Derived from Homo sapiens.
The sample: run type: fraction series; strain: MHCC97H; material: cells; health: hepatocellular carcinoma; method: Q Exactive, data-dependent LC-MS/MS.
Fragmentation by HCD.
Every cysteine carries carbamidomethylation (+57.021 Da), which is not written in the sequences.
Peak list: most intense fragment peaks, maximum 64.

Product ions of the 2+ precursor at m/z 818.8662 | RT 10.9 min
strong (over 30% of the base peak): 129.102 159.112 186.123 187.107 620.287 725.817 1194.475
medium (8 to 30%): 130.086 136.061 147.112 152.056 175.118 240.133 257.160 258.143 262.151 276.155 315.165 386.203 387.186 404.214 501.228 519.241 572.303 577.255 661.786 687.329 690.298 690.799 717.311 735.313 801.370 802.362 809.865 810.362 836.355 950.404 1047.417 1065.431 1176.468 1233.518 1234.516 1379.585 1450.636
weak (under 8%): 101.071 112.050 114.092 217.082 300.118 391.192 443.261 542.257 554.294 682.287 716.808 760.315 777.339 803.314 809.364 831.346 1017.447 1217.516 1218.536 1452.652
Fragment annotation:
y1 +K: 147.112
y2 +E: 276.155
y3 +Q: 404.214
y4 +D: 519.241
y5 +T: 620.287
y6 +D: 735.313
y7 +T: 836.355
y8 +N: 950.404
y9 +D: 1065.431
y10 +E: 1194.475
y11++ +K: 661.786
y12 +G: 1379.585
y12++: 690.298
y13 +A: 1450.636
y13++: 725.817
b2 +SV: 187.107
b3 +A: 258.143
b4 +G: 315.165
b5 +K: 443.261
b6 +E: 572.303
b7 +D: 687.329
b8 +N: 801.370
b10 +TD: 1017.447
b12 +TD: 1233.518
y1-H2O: 129.102
y1-NH3: 130.086
y3-H2O: 386.203
y3-NH3: 387.186
y4-H2O: 501.228
y9-H2O: 1047.417
y10-H2O: 1176.468
y13-H2O++: 716.808
b3-H2O: 240.133
b6-H2O: 554.294
a2: 159.112
p-H2O++: 809.865
int. GK: 186.123
int. TD: 217.082
int. AGK: 257.160
Imm-Q: 101.071
y12++ M+1: 690.799
p-H2O++ M+1: 810.362
b12 M+1: 1234.516
Match: SVAGKEDNTDTDQEK [high, 99%]
Modified residues: none | Error: -2.8 ppm | Bonds covered: 13 of 14 | Protein match: Kinesin-like protein KIF21A (KIF21A, Q7Z4S6) | Position in protein: 571-585 | Protein's organism: Homo sapiens | Precursor neutral mass: 1635.718 Da | Stretches of unproven order: S1-V2